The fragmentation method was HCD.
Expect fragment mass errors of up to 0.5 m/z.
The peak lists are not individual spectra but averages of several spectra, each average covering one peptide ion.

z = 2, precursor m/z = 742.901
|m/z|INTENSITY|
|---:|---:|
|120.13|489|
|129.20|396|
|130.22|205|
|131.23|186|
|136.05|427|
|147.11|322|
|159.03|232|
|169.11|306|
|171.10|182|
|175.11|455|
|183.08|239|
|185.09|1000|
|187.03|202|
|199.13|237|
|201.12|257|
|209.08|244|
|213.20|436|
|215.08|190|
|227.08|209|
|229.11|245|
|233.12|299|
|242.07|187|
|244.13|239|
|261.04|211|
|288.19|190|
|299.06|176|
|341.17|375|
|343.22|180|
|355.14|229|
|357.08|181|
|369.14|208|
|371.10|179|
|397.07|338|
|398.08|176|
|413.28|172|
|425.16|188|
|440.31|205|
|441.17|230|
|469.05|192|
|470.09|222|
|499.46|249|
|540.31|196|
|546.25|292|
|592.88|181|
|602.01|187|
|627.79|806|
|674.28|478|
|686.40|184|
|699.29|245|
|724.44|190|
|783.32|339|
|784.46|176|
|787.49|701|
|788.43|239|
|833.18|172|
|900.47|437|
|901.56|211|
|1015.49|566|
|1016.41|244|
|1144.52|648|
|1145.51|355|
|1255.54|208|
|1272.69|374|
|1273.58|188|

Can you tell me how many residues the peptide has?
The peptide has 12 residues.

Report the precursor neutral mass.
1483.787 Da, which is the difference m/z − 1.00728 multiplied by 2.

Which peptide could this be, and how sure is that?
VLQEDILQEIER
Estimated confidence: very strong
Runners-up: n/a

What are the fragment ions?
y1 = 175.11, a2 = 185.09, b2 = 213.20, b3 = 341.17, b4 = 470.09, y4 = 546.25, y5 = 674.28, y6 = 787.49, y6 isotope = 788.43, y7 = 900.47, y7 isotope = 901.56, y8 = 1015.49, y8 isotope = 1016.41, y9 = 1144.52, y9 isotope = 1145.51, y10-NH3 = 1255.54, y10 = 1272.69, y10 isotope = 1273.58

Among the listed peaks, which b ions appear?
b2, b3 and b4.